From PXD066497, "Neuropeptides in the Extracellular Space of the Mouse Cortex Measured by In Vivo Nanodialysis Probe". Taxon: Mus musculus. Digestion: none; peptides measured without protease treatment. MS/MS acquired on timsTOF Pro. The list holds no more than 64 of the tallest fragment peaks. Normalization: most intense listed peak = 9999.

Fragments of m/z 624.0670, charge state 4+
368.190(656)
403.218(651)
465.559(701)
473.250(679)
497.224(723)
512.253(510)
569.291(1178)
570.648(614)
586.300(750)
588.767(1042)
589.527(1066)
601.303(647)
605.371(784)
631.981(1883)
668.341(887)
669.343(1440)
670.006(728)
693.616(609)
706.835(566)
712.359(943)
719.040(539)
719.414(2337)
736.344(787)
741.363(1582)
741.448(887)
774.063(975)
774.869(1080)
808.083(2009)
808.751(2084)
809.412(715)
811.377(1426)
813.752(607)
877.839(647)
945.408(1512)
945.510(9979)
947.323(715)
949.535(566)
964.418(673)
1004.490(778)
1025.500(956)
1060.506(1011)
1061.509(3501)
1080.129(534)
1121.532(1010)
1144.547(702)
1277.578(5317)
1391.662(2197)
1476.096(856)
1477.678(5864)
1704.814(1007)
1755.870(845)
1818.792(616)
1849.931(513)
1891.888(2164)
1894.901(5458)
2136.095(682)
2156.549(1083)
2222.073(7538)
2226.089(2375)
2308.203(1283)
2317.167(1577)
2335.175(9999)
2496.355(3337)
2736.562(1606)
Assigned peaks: 605.37: y5 | 719.41: y6 +N | 945.51: y8 +PE | 473.25: y8(2+) | 1755.87: y15 | 669.34: y17(3+) +LH | 712.36: y18(3+) +E | 2222.07: y19 +S | 741.36: y19(3+) | 2335.18: y20 +L | 808.08: y21(3+) +S | 774.87: b14(2+) | 2317.17: y20-18 | 1144.55: b20-17(2+)
Possible peptides:
* ASLSELHCDKLHVDPENFRLLG [90%]
Modified residues: none
Elemental formula: C109H173N31O34S
Calculated mass: 2492.2482 Da
Error: -3.7 ppm
Bond coverage: 9 of 21
Residues whose order the peaks leave open: L6-H7, C8-D14, P15-E16, F18-G22